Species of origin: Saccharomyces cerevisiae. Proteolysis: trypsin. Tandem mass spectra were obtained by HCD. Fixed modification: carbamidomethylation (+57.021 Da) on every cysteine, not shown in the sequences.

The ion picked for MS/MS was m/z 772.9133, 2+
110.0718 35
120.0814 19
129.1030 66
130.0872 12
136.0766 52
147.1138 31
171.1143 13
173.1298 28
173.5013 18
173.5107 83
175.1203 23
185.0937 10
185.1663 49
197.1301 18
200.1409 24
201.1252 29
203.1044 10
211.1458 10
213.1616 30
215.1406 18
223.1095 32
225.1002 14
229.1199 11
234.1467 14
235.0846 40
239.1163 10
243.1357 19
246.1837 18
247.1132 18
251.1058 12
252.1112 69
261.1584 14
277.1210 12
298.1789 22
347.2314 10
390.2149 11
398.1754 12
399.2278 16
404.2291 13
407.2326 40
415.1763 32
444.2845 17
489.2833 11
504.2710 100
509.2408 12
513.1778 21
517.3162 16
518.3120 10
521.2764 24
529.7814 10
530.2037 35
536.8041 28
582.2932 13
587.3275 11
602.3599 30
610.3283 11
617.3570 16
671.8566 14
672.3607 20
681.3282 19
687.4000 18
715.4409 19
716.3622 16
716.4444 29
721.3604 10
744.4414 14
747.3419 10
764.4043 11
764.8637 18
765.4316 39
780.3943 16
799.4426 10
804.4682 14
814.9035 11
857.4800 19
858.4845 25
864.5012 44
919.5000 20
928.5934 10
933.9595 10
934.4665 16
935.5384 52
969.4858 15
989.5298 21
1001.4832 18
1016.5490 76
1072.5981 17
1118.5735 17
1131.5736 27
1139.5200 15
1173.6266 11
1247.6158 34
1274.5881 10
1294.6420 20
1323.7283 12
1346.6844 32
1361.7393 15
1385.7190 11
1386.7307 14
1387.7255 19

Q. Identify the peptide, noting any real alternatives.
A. LEETHAVYLVASGR (99%)

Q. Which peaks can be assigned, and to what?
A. 110.0718: imm H, 136.0766: imm Y, 175.1203: y1, 215.1406: a2, 243.1357: b2, 390.2149: y4, 489.2833: y5, 536.8041: y10(2+), 587.3275: y11(2+), 681.3282: b6, 764.4043: p-NH3(2+), 765.4316: y7, 780.3943: b7, 864.5012: y8, 935.5384: y9, 1072.5981: y10